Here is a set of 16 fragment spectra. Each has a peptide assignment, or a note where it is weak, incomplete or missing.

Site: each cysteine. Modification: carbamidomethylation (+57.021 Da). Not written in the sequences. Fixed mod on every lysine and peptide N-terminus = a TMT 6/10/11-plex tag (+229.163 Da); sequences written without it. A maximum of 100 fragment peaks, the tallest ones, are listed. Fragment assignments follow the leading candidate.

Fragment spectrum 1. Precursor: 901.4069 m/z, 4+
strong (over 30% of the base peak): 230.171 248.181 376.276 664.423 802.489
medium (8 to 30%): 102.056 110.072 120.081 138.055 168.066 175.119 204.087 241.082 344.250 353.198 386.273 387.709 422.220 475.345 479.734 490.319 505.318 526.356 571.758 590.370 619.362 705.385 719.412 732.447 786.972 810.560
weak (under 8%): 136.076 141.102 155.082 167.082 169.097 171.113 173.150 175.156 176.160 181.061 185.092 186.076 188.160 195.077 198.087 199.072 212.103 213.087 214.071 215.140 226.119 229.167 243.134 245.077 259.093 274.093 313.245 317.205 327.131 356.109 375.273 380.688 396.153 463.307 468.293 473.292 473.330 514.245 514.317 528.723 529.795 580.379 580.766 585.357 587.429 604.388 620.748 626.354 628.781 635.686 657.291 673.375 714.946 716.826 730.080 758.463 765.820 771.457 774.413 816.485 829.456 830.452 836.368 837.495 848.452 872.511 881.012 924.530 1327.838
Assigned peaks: none
Proposed peptide: no peptide assigned

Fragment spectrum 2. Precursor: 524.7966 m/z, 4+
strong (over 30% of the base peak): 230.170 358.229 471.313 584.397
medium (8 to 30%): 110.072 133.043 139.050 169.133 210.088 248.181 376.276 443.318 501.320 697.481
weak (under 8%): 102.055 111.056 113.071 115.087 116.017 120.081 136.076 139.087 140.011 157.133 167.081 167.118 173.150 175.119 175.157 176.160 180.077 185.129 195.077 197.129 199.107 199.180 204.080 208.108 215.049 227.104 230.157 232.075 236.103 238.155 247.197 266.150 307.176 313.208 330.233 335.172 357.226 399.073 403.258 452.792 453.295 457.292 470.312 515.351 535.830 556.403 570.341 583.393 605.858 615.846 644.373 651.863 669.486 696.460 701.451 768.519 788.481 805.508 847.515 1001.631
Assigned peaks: y1 +K (376.28); y5 (805.51); y5^2+ (403.26); y6^2+ +V (452.79); y7 +P (1001.63); y7^2+ (501.32); b1 +Q (358.23); b2 +I (471.31); b3 +L (584.40); b4 +I (697.48); b5 +A (768.52); y2-17 (515.35); y4-17 (701.45); y5-17 (788.48); y8-98^2+ (535.83); y9-98^2+ (615.85); a1 (330.23); a2 (443.32); a3 (556.40); a4 (669.49); int(IA-28) (157.13); int(PV-28) (169.13); int(IA) (185.13); int(PV) (197.13); int(AC-28) (204.08); int(AC) (232.08); int(ACS[+79.9663]) (399.07); imm(C(cam)) (133.04); tag ion (230.17)
Proposed peptide: QILIACS[+79.9663]PVSSVRK
Match probability: 0.99
Calculated mass: 2095.1630 Da

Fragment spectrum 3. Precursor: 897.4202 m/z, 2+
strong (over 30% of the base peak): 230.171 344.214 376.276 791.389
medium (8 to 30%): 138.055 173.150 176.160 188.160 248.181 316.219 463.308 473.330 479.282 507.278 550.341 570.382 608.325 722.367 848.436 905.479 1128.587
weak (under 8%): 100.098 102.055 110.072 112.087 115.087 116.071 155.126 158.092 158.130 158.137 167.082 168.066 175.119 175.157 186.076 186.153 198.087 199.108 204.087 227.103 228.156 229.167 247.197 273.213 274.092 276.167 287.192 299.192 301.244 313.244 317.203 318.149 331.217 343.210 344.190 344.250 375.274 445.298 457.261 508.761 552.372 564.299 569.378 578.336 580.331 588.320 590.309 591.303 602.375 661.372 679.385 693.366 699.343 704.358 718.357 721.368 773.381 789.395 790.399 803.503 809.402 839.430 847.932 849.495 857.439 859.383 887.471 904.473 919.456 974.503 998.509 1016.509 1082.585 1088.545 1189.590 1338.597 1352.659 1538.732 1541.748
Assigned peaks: y1 +K (376.28); y2 +S (463.31); y3 +S (550.34); y4 +E (679.39); y6 +PE (905.48); b1 +N (344.21); b2 +Y (507.28); b3 +T (608.33); b4 +N (722.37); y2-18 (445.30); y4-18 (661.37); y6-18 (887.47); y7-98 (974.50); y8-98 (1088.55); y9-98 (1189.59); y10-98 (1352.66); b3-18 (590.31); b3-17 (591.30); b4-18 (704.36); b5-98 (791.39); a1 (316.22); a2 (479.28); a3 (580.33); p-98^2+ (848.44); int(PE-28) (199.11); int(PE) (227.10); imm(E) (102.06); tag ion (230.17)
Proposed peptide: NYTNS[+79.9663]PEESSK
Match probability: 0.99
Calculated mass: 1792.8286 Da

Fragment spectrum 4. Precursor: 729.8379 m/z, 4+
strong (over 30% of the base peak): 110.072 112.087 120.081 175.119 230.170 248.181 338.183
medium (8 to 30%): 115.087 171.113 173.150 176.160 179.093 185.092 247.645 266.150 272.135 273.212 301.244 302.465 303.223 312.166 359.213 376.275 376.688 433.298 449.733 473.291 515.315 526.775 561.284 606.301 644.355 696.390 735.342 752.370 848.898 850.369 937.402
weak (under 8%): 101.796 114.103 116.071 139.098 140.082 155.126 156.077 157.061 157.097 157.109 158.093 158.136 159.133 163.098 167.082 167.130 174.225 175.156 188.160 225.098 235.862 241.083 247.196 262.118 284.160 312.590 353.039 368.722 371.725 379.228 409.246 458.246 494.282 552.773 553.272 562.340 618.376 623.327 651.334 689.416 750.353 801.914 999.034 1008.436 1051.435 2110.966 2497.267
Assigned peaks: none
Proposed peptide: no confident match

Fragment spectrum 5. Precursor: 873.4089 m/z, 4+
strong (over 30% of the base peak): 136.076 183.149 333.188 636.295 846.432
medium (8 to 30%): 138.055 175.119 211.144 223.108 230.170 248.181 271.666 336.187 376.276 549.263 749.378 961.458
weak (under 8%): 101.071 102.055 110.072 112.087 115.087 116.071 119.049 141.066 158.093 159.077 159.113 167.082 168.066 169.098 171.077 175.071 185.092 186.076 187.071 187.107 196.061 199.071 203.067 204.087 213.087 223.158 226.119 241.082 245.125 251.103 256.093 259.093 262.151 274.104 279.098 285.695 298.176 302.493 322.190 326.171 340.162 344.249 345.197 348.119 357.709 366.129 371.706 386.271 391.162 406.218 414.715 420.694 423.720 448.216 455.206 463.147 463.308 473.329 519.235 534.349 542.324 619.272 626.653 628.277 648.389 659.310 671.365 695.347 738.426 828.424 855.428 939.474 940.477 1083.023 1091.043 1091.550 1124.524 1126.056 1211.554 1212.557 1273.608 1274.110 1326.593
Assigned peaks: none
Proposed peptide: none found

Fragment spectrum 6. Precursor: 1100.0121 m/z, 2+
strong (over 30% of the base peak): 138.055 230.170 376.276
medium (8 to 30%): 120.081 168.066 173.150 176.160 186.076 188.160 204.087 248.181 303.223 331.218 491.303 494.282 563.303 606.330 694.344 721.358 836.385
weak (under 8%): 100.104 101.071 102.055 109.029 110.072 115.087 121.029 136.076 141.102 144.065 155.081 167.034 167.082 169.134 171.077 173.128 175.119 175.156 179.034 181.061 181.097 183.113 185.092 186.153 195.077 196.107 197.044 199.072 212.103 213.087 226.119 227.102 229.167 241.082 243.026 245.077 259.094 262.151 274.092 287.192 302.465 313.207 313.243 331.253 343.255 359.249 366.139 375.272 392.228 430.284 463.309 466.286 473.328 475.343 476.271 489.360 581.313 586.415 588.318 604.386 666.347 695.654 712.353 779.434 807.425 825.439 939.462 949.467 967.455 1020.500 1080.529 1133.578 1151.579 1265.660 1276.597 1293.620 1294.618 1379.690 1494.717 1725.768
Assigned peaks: none
Proposed peptide: no peptide assigned

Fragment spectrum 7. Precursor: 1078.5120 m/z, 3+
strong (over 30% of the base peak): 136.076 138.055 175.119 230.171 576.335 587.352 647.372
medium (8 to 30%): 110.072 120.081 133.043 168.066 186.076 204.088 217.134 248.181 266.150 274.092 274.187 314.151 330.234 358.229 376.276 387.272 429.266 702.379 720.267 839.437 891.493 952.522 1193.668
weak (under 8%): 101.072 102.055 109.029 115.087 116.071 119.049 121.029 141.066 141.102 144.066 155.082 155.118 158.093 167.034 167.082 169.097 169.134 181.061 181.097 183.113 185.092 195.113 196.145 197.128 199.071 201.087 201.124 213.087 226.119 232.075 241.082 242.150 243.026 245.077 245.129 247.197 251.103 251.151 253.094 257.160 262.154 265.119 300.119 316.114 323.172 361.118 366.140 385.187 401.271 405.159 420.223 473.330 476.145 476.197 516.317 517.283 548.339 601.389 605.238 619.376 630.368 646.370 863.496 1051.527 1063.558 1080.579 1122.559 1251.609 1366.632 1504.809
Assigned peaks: none
Proposed peptide: unassigned

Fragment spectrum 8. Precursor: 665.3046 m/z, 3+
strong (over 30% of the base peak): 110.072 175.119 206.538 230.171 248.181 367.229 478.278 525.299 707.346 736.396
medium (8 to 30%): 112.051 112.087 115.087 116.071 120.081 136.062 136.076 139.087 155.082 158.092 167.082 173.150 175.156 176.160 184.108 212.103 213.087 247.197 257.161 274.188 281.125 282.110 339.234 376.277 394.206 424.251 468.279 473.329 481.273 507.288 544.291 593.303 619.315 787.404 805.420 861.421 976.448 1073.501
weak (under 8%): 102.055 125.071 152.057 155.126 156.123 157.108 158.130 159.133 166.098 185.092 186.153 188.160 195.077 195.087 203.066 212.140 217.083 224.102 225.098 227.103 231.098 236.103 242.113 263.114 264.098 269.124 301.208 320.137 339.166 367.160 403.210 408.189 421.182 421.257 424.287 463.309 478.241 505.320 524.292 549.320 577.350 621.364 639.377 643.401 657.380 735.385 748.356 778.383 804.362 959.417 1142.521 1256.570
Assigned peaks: y1 +R (175.12); y2 +V (274.19); y3 +F (421.26); y4 +G (478.28); y5 +D (593.30); y6 +N (707.35); y7 +A (778.38); b1 +H (367.23); b2 +T (468.28); b3 +G (525.30); b5 +PN (736.40); y1-18 (157.11); y1-17 (158.09); y2-17 (257.16); y8-98 (861.42); y9-98 (976.45); y10-98 (1073.50); b3-18 (507.29); b6-18 (805.42); b6-18^2+ (403.21); a1 (339.23); int(GP) (155.08); int(SP-18) (167.08); int(PN-28) (184.11); int(SP) (185.09); int(PN) (212.10); int(PD) (213.09); int(GPN) (269.12); imm(H) (110.07); imm(R-17) (112.09); imm(F) (120.08); tag ion (230.17)
Proposed peptide: HTGPNSPDT[+79.9663]ANDGFVR
Match probability: 0.95
Calculated mass: 1992.8894 Da

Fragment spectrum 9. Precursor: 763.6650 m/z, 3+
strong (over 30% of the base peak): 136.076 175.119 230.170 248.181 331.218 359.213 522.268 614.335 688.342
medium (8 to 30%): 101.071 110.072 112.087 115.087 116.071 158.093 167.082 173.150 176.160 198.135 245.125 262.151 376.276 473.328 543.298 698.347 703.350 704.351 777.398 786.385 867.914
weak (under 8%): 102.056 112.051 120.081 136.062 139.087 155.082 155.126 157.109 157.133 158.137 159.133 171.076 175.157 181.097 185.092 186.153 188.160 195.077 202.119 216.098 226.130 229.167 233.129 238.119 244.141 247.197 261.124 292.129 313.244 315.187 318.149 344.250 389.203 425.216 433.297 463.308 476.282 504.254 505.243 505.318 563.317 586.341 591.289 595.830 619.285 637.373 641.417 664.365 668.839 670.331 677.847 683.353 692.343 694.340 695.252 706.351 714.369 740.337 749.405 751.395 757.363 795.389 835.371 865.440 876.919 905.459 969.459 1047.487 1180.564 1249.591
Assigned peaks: y1 +R (175.12); y2 +S (262.15); y3 +Y (425.22); y4 +P (522.27); b1 +E (359.21); b3 +PS (543.30); b4 +A (614.34); b5 +Y (777.40); b6 +Q (905.46); b9 +SST (1180.56); b10^2+ +R (668.84); y1-18 (157.11); y1-17 (158.09); y2-18 (244.14); y2-17 (245.13); y4-18 (504.25); y4-17 (505.24); y5-98 (591.29); y6-98 (688.34); b11-98^2+ (703.35); b13-98^2+ (835.37); a1 (331.22); a4 (586.34); a5 (749.41); int(PS-18) (167.08); int(PS) (185.09); int(QS) (216.10); int(PY-28) (233.13); int(PY) (261.12); int(YQ) (292.13); imm(Q) (101.07); imm(E) (102.06); imm(R-17) (112.09); imm(Y) (136.08); tag ion (230.17)
Proposed peptide: EPSAYQSSTRS[+79.9663]PS[+79.9663]PYSR
Match probability: 0.98
Calculated mass: 2287.9715 Da

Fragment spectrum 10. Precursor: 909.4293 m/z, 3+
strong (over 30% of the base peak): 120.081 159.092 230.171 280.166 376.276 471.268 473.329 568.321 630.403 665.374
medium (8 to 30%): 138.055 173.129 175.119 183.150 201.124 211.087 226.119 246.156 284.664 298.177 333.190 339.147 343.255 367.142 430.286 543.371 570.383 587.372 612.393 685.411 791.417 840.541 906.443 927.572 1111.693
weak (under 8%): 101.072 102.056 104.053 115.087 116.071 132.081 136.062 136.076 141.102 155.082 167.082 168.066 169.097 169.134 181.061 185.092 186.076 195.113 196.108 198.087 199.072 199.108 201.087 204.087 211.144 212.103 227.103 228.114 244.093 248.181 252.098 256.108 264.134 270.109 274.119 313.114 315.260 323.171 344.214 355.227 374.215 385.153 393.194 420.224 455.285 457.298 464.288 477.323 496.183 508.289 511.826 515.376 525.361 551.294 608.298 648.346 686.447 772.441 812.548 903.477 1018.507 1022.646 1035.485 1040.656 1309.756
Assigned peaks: y1 +R (175.12); y2 +A (246.16); y3 +Q (374.22); y4 +P (471.27); y5 +P (568.32); y5^2+ (284.66); y6 +P (665.37); y6^2+ (333.19); b1 +L (343.26); b2 +S (430.29); b3 +L (543.37); b4 +S (630.40); b6 +PI (840.54); b7 +S (927.57); b8 +L (1040.66); b9 +A (1111.69); y5-17 (551.29); y6-17 (648.35); y8-98 (791.42); y9-98 (906.44); y10-98 (1035.49); b3-18 (525.36); b4-18 (612.39); b8-18 (1022.65); b11-98 (1309.76); a1 (315.26); a3 (515.38); a6 (812.55); int(SP-18) (167.08); int(SL-28) (173.13); int(PI-28) (183.15); int(SP) (185.09); int(PP) (195.11); int(AE) (201.09); int(SL) (201.12); int(PI) (211.14); int(PQ) (226.12); int(LSP-18) (280.17); int(LSP) (298.18); int(PPQ) (323.17); int(PPPQ) (420.22); imm(Q) (101.07); imm(E) (102.06); imm(W) (159.09); tag ion (230.17)
Proposed peptide: LSLSPISLAES[+79.9663]WEDGS[+79.9663]PPPQAR
Match probability: 0.99
Calculated mass: 2725.2604 Da

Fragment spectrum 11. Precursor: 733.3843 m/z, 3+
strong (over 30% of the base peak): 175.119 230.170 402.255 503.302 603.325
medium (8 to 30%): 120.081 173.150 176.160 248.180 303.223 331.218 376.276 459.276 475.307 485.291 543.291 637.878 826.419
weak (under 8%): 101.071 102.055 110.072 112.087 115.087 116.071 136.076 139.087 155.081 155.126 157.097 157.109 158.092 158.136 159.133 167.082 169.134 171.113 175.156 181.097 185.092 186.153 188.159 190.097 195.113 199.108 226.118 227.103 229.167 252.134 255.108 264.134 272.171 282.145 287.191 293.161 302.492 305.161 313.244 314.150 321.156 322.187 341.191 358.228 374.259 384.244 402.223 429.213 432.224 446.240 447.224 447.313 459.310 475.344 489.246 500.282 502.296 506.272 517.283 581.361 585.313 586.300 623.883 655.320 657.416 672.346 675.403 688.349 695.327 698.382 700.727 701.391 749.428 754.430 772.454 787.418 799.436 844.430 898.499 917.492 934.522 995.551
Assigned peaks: y1 +R (175.12); y2 +F (322.19); y4 +PS (506.27); y5 +P (603.33); b1 +T (331.22); b2 +A (402.26); b3 +T (503.30); b6 +PPG (754.43); b7 +Y (917.49); b8^2+ +K (637.88); y1-18 (157.11); y1-17 (158.09); y2-17 (305.16); y4-17 (489.25); y5-18 (585.31); y5-17 (586.30); y5-18^2+ (293.16); y6-98 (672.35); y8-98 (826.42); y13-98^2+ (799.44); b2-18 (384.24); b3-18 (485.29); b11-98^2+ (749.43); a1 (303.22); a2 (374.26); a3 (475.31); p-98^3+ (700.73); int(PG) (155.08); int(PS-28) (157.10); int(PS-18) (167.08); int(TP-28) (171.11); int(TP-18) (181.10); int(PS) (185.09); int(PP) (195.11); int(TP) (199.11); int(PPG) (252.13); int(PPS-18) (264.13); int(PPS) (282.15); int(PPSF) (429.21); int(PGYK) (675.40); int(PPGYK) (772.45); imm(R-17) (112.09); imm(F) (120.08); imm(Y) (136.08); tag ion (230.17)
Proposed peptide: TATPPGYKPGS[+79.9663]PPSFR
Match probability: 0.99
Calculated mass: 2197.1339 Da

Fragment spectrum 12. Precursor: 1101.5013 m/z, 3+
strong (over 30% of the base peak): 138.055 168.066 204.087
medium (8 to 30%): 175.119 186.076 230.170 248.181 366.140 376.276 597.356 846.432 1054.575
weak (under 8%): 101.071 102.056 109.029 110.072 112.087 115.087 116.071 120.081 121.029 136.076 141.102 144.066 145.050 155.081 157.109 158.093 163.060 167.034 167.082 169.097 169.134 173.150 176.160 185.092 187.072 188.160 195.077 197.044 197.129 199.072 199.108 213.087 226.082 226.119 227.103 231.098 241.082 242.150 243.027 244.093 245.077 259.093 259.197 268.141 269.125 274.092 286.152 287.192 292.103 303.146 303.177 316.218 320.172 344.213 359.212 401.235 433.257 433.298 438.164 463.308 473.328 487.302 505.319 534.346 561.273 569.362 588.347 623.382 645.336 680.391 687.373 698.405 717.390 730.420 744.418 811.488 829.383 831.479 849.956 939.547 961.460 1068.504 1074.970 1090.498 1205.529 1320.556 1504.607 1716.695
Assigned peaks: y1 +R (175.12); y2 +Q (303.18); y4 +AI (487.30); y5 +T (588.35); y6 +E (717.39); y7 +E (846.43); y8 +D (961.46); y9 +E (1090.50); y10 +D (1205.53); y11 +D (1320.56); b1 +G (287.19); b2 +G (344.21); b3 +G (401.24); b5 +PV (597.36); b6 +T (698.41); b7 +L (811.49); b8 +Q (939.55); b9 +D (1054.58); b11^2+ +YR (687.37); b14^2+ +LPD (849.96); y1-18 (157.11); y1-17 (158.09); y2-17 (286.15); y13-98 (1504.61); y15-98 (1716.70); y18-98^2+ (1074.97); b6-18 (680.39); a1 (259.20); a2 (316.22); a5 (569.36); int(YRL) (433.26); imm(Q) (101.07); imm(E) (102.06); imm(R-17) (112.09); imm(Y) (136.08); tag ion (230.17)
Proposed peptide: GGGPVTLQDYRLPDS[+79.9663]DDDEDEETAIQR as its M+2 isotope
Match probability: 0.99
Calculated mass: 3299.4670 Da

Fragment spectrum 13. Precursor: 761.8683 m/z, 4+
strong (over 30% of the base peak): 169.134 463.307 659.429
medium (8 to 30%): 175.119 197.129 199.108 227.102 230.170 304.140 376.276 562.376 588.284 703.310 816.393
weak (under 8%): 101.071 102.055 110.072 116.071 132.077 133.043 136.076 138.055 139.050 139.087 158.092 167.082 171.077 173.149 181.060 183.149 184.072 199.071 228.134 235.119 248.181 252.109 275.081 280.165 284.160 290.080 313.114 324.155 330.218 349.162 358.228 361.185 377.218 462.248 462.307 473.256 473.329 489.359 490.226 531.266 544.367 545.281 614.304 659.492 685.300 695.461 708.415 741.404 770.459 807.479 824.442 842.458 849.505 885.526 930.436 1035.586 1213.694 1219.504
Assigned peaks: none
Proposed peptide: none found

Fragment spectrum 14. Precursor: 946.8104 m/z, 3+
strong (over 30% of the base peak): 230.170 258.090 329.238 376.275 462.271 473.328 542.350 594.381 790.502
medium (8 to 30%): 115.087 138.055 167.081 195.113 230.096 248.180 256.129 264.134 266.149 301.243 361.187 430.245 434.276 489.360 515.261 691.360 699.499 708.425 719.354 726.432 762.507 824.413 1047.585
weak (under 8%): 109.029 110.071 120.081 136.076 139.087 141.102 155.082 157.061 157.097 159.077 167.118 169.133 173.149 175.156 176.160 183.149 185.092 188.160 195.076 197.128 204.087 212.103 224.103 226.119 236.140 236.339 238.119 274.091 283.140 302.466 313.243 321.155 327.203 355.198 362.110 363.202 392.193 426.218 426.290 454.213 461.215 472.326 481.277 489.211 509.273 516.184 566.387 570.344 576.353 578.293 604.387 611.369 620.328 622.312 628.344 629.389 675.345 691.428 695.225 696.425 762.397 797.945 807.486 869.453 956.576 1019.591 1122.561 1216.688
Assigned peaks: none
Proposed peptide: no reliable match

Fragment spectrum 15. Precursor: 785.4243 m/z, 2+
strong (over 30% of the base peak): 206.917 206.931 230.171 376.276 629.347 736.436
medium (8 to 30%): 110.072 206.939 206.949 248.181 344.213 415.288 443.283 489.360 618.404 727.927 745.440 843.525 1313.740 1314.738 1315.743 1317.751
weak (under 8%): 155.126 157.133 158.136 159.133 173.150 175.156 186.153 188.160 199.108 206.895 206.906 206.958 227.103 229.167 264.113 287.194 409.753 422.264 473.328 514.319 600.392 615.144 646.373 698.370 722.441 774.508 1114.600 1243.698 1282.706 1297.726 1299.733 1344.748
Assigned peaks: y1 +K (376.28); y2 +L (489.36); y3 +E (618.40); y4 +R (774.51); b1 +G (287.19); b2 +G (344.21); b3 +V (443.28); b4 +A (514.32); b5 +D (629.35); y3-18 (600.39); y5-98 (843.53); y5-98^2+ (422.26); b6-98 (698.37); a3 (415.29); p-98^2+ (736.44); tag ion (230.17)
Proposed peptide: GGVADS[+79.9663]RELK
Match probability: 0.99
Calculated mass: 1568.8329 Da

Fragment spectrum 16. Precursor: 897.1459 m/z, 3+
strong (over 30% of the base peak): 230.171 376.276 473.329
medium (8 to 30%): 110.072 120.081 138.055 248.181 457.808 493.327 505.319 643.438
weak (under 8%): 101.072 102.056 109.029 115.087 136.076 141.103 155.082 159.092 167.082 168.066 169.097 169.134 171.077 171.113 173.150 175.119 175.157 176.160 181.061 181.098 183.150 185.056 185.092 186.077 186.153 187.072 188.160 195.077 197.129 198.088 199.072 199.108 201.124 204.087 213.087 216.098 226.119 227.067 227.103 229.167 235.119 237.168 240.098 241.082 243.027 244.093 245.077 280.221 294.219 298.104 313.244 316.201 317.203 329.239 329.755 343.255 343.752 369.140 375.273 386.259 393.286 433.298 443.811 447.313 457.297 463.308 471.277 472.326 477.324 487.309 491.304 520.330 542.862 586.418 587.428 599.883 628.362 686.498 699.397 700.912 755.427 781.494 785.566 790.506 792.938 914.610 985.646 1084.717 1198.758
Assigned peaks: none
Proposed peptide: no confident match

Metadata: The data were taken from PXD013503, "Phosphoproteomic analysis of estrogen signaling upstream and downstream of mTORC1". Sample origin: Homo sapiens. MS/MS acquired on Q Exactive.